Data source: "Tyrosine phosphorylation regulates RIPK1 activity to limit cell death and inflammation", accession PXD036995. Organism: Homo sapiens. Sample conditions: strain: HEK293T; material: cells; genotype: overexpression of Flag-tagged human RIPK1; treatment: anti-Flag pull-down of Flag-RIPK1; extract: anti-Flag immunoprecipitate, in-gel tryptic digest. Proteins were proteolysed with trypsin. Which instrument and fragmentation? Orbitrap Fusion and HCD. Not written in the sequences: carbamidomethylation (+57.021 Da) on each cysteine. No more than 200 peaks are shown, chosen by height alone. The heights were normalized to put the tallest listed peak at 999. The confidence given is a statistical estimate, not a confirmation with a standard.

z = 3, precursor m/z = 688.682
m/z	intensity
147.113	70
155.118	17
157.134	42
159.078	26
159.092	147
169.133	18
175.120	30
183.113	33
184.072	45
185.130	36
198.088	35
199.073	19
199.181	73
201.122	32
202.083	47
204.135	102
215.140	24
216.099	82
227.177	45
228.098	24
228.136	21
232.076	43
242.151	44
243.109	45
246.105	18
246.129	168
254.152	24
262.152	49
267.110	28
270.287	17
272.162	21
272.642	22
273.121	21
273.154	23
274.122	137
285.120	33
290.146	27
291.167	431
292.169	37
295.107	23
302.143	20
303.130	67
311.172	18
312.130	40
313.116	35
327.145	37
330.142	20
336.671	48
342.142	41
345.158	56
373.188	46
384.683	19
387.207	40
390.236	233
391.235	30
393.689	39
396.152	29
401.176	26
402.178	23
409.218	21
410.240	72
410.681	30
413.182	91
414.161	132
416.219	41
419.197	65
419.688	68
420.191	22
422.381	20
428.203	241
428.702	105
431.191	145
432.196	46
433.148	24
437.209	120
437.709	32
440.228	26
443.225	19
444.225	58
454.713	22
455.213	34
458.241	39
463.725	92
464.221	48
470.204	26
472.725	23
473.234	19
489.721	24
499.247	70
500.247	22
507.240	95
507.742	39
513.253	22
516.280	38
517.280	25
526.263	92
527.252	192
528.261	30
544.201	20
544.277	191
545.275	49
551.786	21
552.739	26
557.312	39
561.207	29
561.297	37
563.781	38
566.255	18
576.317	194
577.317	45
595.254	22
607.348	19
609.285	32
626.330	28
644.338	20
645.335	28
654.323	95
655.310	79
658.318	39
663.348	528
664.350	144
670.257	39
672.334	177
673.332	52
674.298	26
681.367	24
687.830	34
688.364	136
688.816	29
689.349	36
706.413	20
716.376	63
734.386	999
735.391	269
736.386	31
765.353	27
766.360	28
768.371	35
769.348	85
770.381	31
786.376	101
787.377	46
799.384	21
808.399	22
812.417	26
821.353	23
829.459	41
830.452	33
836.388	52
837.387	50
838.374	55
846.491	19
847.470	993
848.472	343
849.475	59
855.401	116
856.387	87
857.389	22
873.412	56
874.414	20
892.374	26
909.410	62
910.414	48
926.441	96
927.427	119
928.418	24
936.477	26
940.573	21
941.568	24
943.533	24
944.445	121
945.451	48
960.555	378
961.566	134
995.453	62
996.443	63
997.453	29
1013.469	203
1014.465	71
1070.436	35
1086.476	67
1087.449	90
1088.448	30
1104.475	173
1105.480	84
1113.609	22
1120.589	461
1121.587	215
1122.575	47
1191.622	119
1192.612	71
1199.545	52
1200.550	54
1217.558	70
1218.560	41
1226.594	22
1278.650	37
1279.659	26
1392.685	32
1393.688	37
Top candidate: QSSQIQNSACILASWVSGK
P(correct): 99%
Other contenders: none close
PTMs: only the fixed ones
Calculated mass: 2063.0106 Da
Source protein: E3 ubiquitin-protein ligase TRIM65 (TRIM65, Q6PJ69)
Organism: Homo sapiens
Interpreted peaks: 147.11 -> y1 | 204.14 -> y2 | 291.17 -> y3 | 390.24 -> y4 | 576.32 -> y5 | 663.35 -> y6 | 734.39 -> y7 | 847.47 -> y8 | 960.56 -> y9 | 1120.59 -> y10 | 1191.62 -> y11 | 1278.65 -> y12 | 1392.69 -> y13 | 216.10 -> b2 | 303.13 -> b3 | 431.19 -> b4 | 544.28 -> b5 | 672.33 -> b6 | 786.38 -> b7 | 873.41 -> b8 | 944.45 -> b9 | 1104.48 -> b10 | 1217.56 -> b11 | 273.15 -> y3-18 | 645.34 -> y6-18 | 716.38 -> y7-18 | 829.46 -> y8-18 | 830.45 -> y8-17 | 943.53 -> y9-17 | 551.79 -> y10-18^2+ | 198.09 -> b2-18 | 199.07 -> b2-17 | 285.12 -> b3-18 | 413.18 -> b4-18 | 414.16 -> b4-17 | 526.26 -> b5-18 | 527.25 -> b5-17 | 654.32 -> b6-18 | 655.31 -> b6-17 | 768.37 -> b7-18 | 769.35 -> b7-17 | 855.40 -> b8-18 | 856.39 -> b8-17 | 926.44 -> b9-18 | 927.43 -> b9-17 | 1086.48 -> b10-18 | 1087.45 -> b10-17 | 1199.55 -> b11-18 | 516.28 -> a5 | 644.34 -> a6 | 157.13 -> internal LA-28 | 159.08 -> internal SA | 184.07 -> internal NS-18 | 185.13 -> internal LA | 199.18 -> internal IL-28 | 202.08 -> internal NS | 227.18 -> internal IL | 232.08 -> internal AC | 242.15 -> internal QI | 243.11 -> internal QN | 246.13 -> internal CI-28 | 254.15 -> internal LAS-18 | 272.16 -> internal LAS | 273.12 -> internal NSA | 274.12 -> internal CI | 312.13 -> internal QNS-18 | 330.14 -> internal QNS | 345.16 -> internal ACI | 373.19 -> internal SWV | 387.21 -> internal CIL | 401.18 -> internal QNSA | 416.22 -> internal SSQI | 443.23 -> internal IQNS | 444.23 -> internal ASWV | 458.24 -> internal ACIL | 159.09 -> immonium W | 292.17 -> y3 isotope | 432.20 -> b4 isotope | 517.28 -> a5 isotope | 545.28 -> b5 isotope | 577.32 -> y5 isotope | 664.35 -> y6 isotope | 673.33 -> b6 isotope | 735.39 -> y7 isotope | 787.38 -> b7 isotope | 848.47 -> y8 isotope | 849.48 -> y8 2nd isotope | 857.39 -> b8-17 isotope | 874.41 -> b8 isotope | 945.45 -> b9 isotope | 961.57 -> y9 isotope | 1088.45 -> b10-17 isotope | 1105.48 -> b10 isotope | 1121.59 -> y10 isotope | 1200.55 -> b11-18 isotope | 1218.56 -> b11 isotope | 1279.66 -> y12 isotope | 1393.69 -> y13 isotope